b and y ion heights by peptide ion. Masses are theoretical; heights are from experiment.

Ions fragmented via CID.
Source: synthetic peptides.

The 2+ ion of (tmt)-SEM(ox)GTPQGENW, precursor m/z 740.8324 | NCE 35
317.202 1 b(1)
319.140 15 y(2)
446.245 5 b(2)
448.183 2 y(3)
505.204 8 y(4)
593.280 11 b(3)
633.263 4 y(5)
650.302 7 b(4)
730.315 58 y(6)
751.349 100 b(5)
831.363 4 y(7)
848.402 2 b(6)
888.385 6 y(8)
976.461 24 b(7)
1033.482 5 b(8)
1035.420 3 y(9)
1162.525 38 b(9)
1164.463 2 y(10)
1276.568 5 b(10)

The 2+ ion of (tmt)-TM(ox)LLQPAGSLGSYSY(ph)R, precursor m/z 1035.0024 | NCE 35
331.218 4 b(1)
418.149 2 y(2)
478.253 5 b(2)
505.181 4 y(3)
591.337 9 b(3)
668.244 6 y(4)
704.421 24 b(4)
755.276 6 y(5)
812.297 17 y(6)
832.480 64 b(5)
925.382 7 y(7)
929.533 2 b(6)
1000.570 9 b(7)
1012.414 10 y(8)
1057.591 3 b(8)
1069.435 17 y(9)
1140.472 9 y(10)
1144.623 4 b(9)
1237.525 100 y(11)
1257.707 8 b(10)
1314.729 5 b(11)
1365.583 2 y(12)
1401.761 3 b(12)
1478.667 9 y(13)
1564.824 3 b(13)
1591.752 6 y(14)
1738.787 3 y(15)
1894.886 2 b(15)

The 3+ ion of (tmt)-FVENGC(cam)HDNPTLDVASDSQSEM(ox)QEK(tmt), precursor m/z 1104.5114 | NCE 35
376.276 17 y(1)
377.239 6 b(1)
476.307 4 b(2)
498.747 3 y(6)++
505.318 7 y(2)
537.255 3 b(7)++
594.769 21 b(8)++
605.350 10 b(3)
606.292 6 y(8)++
633.377 7 y(3)
651.790 35 b(9)++
700.317 3 b(10)++
707.322 3 y(10)++
719.393 8 b(4)
742.840 14 y(11)++
750.841 14 b(11)++
776.414 4 b(5)
780.412 11 y(4)
792.375 1 y(12)++
807.383 14 b(12)++
849.888 3 y(13)++
864.896 100 b(13)++
906.430 6 y(14)++
909.455 14 y(5)
914.430 55 b(14)++
936.445 13 b(6)
949.949 58 b(15)++
956.954 10 y(15)++
993.465 8 b(16)++
996.487 21 y(6)
1005.480 15 y(16)++
1050.978 32 b(17)++
1062.502 32 y(17)++
1073.504 65 b(7)
1094.494 6 b(18)++
1120.015 3 y(18)++
1124.546 6 y(7)
1158.524 30 b(19)++
1188.531 37 b(8)
1202.040 14 b(20)++
1211.578 34 y(8)
1266.561 14 b(21)++
1268.560 4 y(20)++
1297.071 4 y(21)++
1302.573 30 b(9)
1326.604 11 y(9)
1340.079 7 b(22)++
1354.092 8 y(22)++
1404.108 4 b(23)++
1413.636 27 y(10)
1418.614 3 y(23)++
1468.629 25 b(24)++
1484.674 25 y(11)
1500.674 8 b(11)
1583.742 15 y(12)
1613.758 4 b(12)
1698.769 13 y(13)
1728.785 4 b(13)
1811.853 1 y(14)
1898.890 1 b(15)

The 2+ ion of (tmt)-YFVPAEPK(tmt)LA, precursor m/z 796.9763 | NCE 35
393.234 15 b(1)
393.750 1 y(5)++
540.302 44 b(2)
639.370 68 b(3)
657.450 44 y(4)
695.910 16 b(8)++
736.423 1 b(4)
752.452 24 b(9)++
786.492 2 y(5)
807.460 2 b(5)
857.529 3 y(6)
936.503 24 b(6)
954.582 100 y(7)
1053.651 14 y(8)
1200.719 12 y(9)

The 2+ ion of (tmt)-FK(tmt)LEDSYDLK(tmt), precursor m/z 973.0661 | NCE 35
376.276 15 y(1)
377.239 5 b(1)
489.360 99 y(2)
546.329 4 b(5)++
604.387 7 y(3)
728.890 22 b(8)++
734.497 16 b(2)
767.450 4 y(4)
785.432 10 b(9)++
847.581 12 b(3)
854.482 85 y(5)
976.623 4 b(4)
1091.650 100 b(5)
1098.552 7 y(7)
1178.682 3 b(6)
1211.636 10 y(8)
1341.745 5 b(7)
1456.772 95 b(8)
1568.894 5 y(9)
1569.856 13 b(9)

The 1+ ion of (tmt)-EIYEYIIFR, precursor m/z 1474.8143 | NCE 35
472.297 6 b(2)
548.355 1 y(4)
635.360 13 b(3)
711.419 28 y(5)
764.403 44 b(4)
840.461 2 y(6)
927.466 86 b(5)
1003.525 4 y(7)
1040.550 100 b(6)
1116.609 56 y(8)
1153.634 74 b(7)
1300.703 31 b(8)